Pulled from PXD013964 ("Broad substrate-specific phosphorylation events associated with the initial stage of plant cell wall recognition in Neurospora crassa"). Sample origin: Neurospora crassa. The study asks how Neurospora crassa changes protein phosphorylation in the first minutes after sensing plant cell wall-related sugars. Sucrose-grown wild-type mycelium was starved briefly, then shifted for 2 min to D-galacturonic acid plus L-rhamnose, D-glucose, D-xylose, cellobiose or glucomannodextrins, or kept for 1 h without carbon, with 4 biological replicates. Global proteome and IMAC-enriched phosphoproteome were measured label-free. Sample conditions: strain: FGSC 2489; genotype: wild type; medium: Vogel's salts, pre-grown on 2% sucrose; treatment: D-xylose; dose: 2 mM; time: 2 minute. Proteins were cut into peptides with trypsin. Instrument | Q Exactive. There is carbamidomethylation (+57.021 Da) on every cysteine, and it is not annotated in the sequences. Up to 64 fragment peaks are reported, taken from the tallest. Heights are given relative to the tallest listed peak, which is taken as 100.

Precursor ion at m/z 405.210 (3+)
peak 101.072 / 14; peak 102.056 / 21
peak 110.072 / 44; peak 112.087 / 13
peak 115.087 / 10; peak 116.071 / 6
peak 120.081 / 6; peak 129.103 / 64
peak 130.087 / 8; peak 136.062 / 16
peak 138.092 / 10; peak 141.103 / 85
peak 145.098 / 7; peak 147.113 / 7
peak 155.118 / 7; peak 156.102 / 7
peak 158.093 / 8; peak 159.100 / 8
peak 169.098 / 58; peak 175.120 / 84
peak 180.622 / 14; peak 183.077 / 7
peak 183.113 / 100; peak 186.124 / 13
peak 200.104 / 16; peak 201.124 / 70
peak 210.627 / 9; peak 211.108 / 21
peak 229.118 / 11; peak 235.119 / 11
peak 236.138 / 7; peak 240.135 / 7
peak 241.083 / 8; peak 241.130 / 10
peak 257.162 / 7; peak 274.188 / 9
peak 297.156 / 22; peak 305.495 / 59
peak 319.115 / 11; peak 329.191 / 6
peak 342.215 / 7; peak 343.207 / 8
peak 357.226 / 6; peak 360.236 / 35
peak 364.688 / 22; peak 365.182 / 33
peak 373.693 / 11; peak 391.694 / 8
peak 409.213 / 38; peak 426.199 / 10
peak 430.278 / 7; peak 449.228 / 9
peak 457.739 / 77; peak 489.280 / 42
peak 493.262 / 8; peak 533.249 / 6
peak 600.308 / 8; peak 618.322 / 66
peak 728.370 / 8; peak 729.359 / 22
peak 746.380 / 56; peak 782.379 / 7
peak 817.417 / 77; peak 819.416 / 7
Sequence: EVAPAQEEGKR, 99%
Modified residues: none | Chemical formula: C50H84N16O19 | Cleavages seen: 8 of 10 | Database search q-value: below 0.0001 | Source protein: precorrin-2 dehydrogenase (NCU07585, Q7SBH1) | Location: 190-200 | Protein's organism: Neurospora crassa | Measured neutral mass: 1212.608 Da
Assignments: 101.07 (imm Q) | 102.06 (a1) | 112.09 (imm R-NH3) | 141.10 (internal AP-CO) | 158.09 (y1-NH3) | 169.10 (internal AP) | 175.12 (y1) | 180.62 (y3^2) | 186.12 (internal GK) | 200.10 (internal AQ) | 201.12 (a2) | 211.11 (b2-H2O) | 229.12 (b2) | 236.14 (y4-H2O^2) | 240.14 (internal APA) | 297.16 (internal PAQ) | 305.50 (y8^3) | 343.21 (y3-NH3) | 360.24 (y3) | 364.69 (y6-H2O^2) | 365.18 (y6-NH3^2) | 373.69 (y6^2) | 409.21 (y7^2) | 426.20 (internal PAQE) | 449.23 (y8-NH3^2) | 457.74 (y8^2) | 489.28 (y4) | 493.26 (y9^2) | 600.31 (y5-H2O) | 618.32 (y5) | 728.37 (y6-H2O) | 729.36 (y6-NH3) | 746.38 (y6) | 817.42 (y7)